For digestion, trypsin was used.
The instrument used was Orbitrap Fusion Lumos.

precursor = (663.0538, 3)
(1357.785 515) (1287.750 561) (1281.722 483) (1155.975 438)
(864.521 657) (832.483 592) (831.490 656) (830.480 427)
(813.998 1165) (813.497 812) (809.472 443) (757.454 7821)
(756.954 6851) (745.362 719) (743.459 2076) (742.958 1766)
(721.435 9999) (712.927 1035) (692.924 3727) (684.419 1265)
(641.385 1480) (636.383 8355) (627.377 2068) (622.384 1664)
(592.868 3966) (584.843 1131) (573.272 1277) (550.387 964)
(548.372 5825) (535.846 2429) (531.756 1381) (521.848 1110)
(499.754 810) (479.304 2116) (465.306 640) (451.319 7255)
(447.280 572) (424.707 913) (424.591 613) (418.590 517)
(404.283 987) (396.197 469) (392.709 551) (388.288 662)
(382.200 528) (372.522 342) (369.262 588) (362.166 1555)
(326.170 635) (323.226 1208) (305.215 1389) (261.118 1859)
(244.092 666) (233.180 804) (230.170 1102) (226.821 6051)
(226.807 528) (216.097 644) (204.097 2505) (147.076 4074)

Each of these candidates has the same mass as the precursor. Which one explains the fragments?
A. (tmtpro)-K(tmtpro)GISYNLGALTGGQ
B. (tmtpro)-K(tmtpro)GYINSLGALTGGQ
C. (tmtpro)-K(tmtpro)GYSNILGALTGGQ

B, sequence (tmtpro)-K(tmtpro)GYINSLGALTGGQ. In terms of matched b and y ions, the counts are 10 for A, 13 for B and 11 for C.

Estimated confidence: 0.99
Identified fragments: 721.435 = b8^2; 636.383 = b6^2; 757.454 = b9^2 M+1; 756.954 = b9^2; 147.076 = y1; 592.868 = b5^2; 692.924 = b7^2; 204.097 = y2; 535.846 = b4^2; 479.304 = b3^2; 627.377 = b6-H2O^2; 261.118 = y3; 362.166 = y4; 305.215 = cleaved tag; 684.419 = b7-NH3^2; 813.998 = b10^2 M+1; 712.927 = b8-NH3^2; 813.497 = b10^2; 244.092 = y3-NH3; 216.097 = TGG internal; 369.262 = b1^2